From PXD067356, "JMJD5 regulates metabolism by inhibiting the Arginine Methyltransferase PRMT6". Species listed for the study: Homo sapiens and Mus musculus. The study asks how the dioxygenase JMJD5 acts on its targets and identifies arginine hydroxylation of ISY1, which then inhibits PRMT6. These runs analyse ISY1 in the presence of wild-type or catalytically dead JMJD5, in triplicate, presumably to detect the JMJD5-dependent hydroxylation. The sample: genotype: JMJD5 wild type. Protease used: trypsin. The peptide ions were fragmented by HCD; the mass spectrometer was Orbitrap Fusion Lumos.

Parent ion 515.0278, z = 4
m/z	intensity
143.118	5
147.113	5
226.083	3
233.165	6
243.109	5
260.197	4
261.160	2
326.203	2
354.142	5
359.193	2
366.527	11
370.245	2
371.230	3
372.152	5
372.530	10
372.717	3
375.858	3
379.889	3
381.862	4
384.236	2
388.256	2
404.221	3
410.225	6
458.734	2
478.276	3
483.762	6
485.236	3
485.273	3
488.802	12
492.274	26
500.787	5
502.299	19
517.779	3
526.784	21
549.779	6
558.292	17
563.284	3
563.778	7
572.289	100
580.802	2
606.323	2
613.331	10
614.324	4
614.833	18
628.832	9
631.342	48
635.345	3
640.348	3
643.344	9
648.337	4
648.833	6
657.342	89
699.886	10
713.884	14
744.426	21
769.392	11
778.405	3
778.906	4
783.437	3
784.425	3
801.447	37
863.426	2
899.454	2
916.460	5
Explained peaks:
147.113 y1
243.109 int NQ
260.197 y2
354.142 int ENQ-H2O
370.245 y3-H2O
371.230 y3-NH3
372.152 int ENQ
372.717 y6^2
381.862 b9^3
384.236 b3
388.256 y3
483.762 b8-NH3^2
485.236 int LENQ
485.273 y4-NH3
492.274 b8^2
502.299 y4
563.284 b9-H2O^2
563.778 b9-NH3^2
572.289 b9^2
613.331 y5-H2O
628.832 b10^2
631.342 y5
648.337 b11-H2O^2
648.833 b11-NH3^2
657.342 b11^2
713.884 b12^2
744.426 y6
769.392 b13-H2O^2
778.405 b13^2
778.906 b13^2 M+1
783.437 y7-H2O
784.425 y7-NH3
801.447 y7
899.454 b15^2
Likeliest peptide: QVRNLRSEC(cam)IGLENQIK
Confidence in the match: firm
Not ruled out: none in contention
Modifications: carbamidomethylation on C9 | Chemical formula: C85H149N29O28S | Calculated monoisotopic mass: 2056.0848 Da | Precursor mass error: -1.3 ppm | Matched intensity: 72% | Bonds covered: 10 of 16 | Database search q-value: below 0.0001 | Protein's organism: Homo sapiens | Neutral mass: 2056.082 Da | Order not shown by the fragments: Q1-R3, N4-E8